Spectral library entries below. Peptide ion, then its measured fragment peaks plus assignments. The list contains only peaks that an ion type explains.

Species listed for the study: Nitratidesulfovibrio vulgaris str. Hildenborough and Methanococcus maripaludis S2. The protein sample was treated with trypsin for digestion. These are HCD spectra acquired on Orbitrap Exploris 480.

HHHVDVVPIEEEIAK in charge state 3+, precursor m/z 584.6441
[102.056,8] = imm(E) | [110.072,21] = imm(H) | [129.103,36] = y1-H2O |
[130.087,12] = y1-NH3 | [147.113,21] = y1 | [183.149,21] = internal PI-CO |
[211.146,8] = internal PI | [275.128,12] = b2 | [313.644,100] = b5^2 |
[363.179,72] = b6^2 | [394.178,8] = b3-H2O | [412.186,6] = b3 |
[412.711,13] = b7^2 | [464.754,52] = y8^2 | [589.324,12] = y5 |
[598.272,27] = internal PIEEE | [626.279,30] = b5 | [700.357,8] = y6-H2O |
[711.358,13] = internal PIEEEI | [718.363,36] = y6 | [725.349,57] = b6 |
[824.417,35] = b7 | [831.448,22] = y7 | [928.500,96] = y8
Probability: 99%

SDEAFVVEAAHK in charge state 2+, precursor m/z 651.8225
[102.055,11] = imm(E) | [110.072,10] = imm(H) | [120.081,10] = imm(F) |
[129.102,23] = y1-H2O | [130.087,4] = y1-NH3 | [147.113,11] = y1 |
[175.072,15] = a2 | [201.087,14] = internal EA | [203.067,60] = b2 |
[219.114,5] = internal AF | [245.077,10] = internal DE | [266.162,11] = y2-H2O |
[284.172,26] = y2 | [304.115,4] = a3 | [314.098,6] = b3-H2O |
[316.115,13] = internal DEA | [332.109,62] = b3 | [348.155,6] = internal EAF |
[355.209,14] = y3 | [375.154,4] = a4 | [385.136,16] = b4-H2O |
[403.147,54] = b4 | [426.248,20] = y4 | [450.753,5] = y8^2 |
[486.272,7] = y9^2 | [522.218,11] = a5 | [532.201,7] = b5-H2O |
[537.280,7] = y5-H2O | [541.787,5] = y10-H2O^2 | [550.216,20] = b5 |
[550.791,6] = y10^2 | [555.290,38] = y5 | [631.278,4] = b6-H2O |
[649.284,8] = b6 | [654.358,99] = y6 | [735.419,7] = y7-H2O |
[753.427,100] = y7 | [882.487,6] = y8-H2O | [900.496,93] = y8 |
[971.533,42] = y9 | [1100.580,12] = y10
Probability: 99%

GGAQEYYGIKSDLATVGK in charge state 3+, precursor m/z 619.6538
[101.071,36] = imm(Q) | [115.050,20] = b2 | [129.066,13] = internal GA |
[129.103,52] = y1-H2O | [130.087,8] = y1-NH3 | [136.076,40] = imm(Y) |
[147.113,16] = y1 | [186.088,39] = b3 | [200.103,26] = internal AQ |
[204.135,53] = y2 | [258.109,9] = internal QE | [265.119,8] = internal EY-CO |
[293.114,6] = internal EY | [297.121,7] = b4-NH3 | [303.204,21] = y3 |
[314.146,11] = b4 | [384.154,6] = internal YYG | [404.251,17] = y4 |
[421.172,6] = internal QEY | [426.164,5] = b5-NH3 | [443.189,6] = b5 |
[459.768,19] = y9^2 | [475.289,11] = y5 | [513.199,5] = internal EYYG |
[544.820,36] = y11^2 | [588.375,15] = y6 | [626.354,53] = y12^2 |
[703.406,11] = y7 | [707.884,60] = y13^2 | [763.400,25] = y14-H2O^2 |
[772.407,100] = y14^2 | [790.434,43] = y8 | [827.429,13] = y15-H2O^2 |
[827.923,85] = y15-NH3^2 | [836.436,31] = y15^2 | [871.953,11] = y16^2 |
[918.529,35] = y9 | [1031.608,6] = y10 | [1088.633,23] = y11 |
[1251.691,10] = y12
Probability: 99%

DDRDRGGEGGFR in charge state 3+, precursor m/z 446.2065
[102.056,8] = imm(E) | [112.088,8] = imm(R-NH3) | [120.081,17] = imm(F) |
[158.093,7] = y1-NH3 | [175.120,38] = y1 | [369.522,40] = y10^3 |
[407.864,100] = y11^3 | [436.233,23] = y4 | [440.533,20] = precursor-NH3^3 |
[475.728,10] = y9^2 | [508.217,19] = b10^2 | [545.266,11] = y10-NH3^2 |
[581.750,8] = b11^2 | [679.319,9] = y7 | [755.310,7] = b7-NH3
Probability: 99%